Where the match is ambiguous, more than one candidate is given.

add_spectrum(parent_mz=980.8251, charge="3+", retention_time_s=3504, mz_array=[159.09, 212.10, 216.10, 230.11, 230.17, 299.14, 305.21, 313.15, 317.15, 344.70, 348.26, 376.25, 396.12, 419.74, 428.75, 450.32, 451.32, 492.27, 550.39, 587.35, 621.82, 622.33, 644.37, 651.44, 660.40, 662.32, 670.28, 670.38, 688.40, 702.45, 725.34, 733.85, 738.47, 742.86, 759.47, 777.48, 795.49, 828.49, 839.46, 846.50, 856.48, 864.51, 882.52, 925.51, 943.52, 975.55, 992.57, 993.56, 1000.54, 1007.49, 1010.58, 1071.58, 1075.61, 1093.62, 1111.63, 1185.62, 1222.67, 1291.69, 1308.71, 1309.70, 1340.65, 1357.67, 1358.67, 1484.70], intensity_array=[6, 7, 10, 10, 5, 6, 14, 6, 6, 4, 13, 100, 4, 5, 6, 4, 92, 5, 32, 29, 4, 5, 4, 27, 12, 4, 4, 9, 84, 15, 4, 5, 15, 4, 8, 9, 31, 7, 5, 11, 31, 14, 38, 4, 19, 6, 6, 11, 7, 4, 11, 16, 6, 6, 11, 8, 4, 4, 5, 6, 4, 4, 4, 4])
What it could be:
1. [TMTpro]-APNTPASGANGDGSMS[Dehydrated]QTQSGSTVK[TMTpro] | 50%
2. [TMTpro]-APNTPASGANGDGSMSQT[Dehydrated]QSGSTVK[TMTpro] | 30%
3. [TMTpro]-APNTPASGANGDGS[Dehydrated]MSQTQSGSTVK[TMTpro] | 5%
Positional isomers that this scan does not fully resolve.
Neutral mass: 2939.453 Da
Assigned peaks under the best match: b1 376.25; y1 451.32; b4 688.40; y6 882.52; y2 550.39; b6 856.48; y5 795.49; b3 587.35; y3 651.44; b7 943.52; b9 1071.58; y4 738.47; y6-H2O 864.51; cleaved tag 305.21; a1 348.26; a4 660.40; y7 1010.58; y7-NH3 993.56; y8 1111.63; internal NT 216.10; internal QT 230.11; b4-H2O 670.38; y5-H2O 777.48; b10 1185.62; a6 828.49; b8 1000.54; internal PN 212.10; y8-H2O 1093.62; internal S[Dehydrated]QT 299.14; internal PNT 313.15; y7-H2O 992.57; internal TQS 317.15; b6-NH3 839.46; y10 1308.71; y10-NH3 1291.69; b12-NH3 1340.65; b7-H2O 925.51; b12 iso1 1358.67; b14-NH3 1484.70; y9-NH3 1222.67; b12 1357.67

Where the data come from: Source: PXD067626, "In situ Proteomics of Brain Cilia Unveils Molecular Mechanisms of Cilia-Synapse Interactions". This sample is of Mus musculus origin. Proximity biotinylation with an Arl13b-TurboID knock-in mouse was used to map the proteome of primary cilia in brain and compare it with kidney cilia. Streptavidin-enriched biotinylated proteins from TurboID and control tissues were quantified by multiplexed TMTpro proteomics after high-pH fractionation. The digestion used trypsin. Fragmentation was carried out by HCD.